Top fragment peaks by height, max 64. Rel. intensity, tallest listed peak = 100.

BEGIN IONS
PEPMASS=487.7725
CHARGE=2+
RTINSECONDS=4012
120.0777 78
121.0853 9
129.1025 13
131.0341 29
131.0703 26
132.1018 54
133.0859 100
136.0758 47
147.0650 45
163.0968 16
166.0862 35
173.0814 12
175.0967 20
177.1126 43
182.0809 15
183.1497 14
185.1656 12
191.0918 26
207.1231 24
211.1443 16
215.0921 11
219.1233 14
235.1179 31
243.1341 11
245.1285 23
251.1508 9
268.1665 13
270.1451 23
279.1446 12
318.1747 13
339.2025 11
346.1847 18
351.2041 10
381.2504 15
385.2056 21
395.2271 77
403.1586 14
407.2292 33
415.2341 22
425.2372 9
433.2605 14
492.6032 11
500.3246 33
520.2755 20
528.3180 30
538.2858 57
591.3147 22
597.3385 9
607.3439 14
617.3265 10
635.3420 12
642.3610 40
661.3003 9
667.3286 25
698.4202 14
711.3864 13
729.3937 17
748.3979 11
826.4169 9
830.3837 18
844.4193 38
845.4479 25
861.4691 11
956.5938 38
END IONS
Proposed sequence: FPIGLNSNL
Posterior probability: 0.90
Not ruled out: none close
Modifications: none
Chemical formula: C45H71N11O13
Mass error: +7.3 ppm
Cleavages seen: 7 of 8
Order not fixed by the main ion series: F1-P2
Interpreted peaks: 132.1018 y1 | 245.1285 b2 | 415.2341 b4 | 500.3246 a5 | 528.3180 b5 | 617.3265 y6 | 642.3610 b6 | 711.3864 b7-H2O | 729.3937 b7 | 826.4169 b8-NH3

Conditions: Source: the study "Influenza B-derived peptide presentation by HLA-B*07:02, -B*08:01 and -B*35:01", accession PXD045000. Source species: Homo sapiens. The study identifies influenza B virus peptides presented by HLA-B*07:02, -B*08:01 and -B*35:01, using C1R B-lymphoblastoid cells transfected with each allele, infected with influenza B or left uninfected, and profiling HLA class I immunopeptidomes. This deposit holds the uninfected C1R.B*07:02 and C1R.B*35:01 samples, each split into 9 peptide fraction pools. Conditions of this sample: strain: C1R.B*35:01; material: B-lymphoblastoid cells; genotype: transfected with HLA-B*35:01; treatment: uninfected; extract: HLA class I peptides immunopurified with W6/32 antibody; fraction: pool 5. The peptides were measured without protease digestion. Acquisition was done on Q Exactive.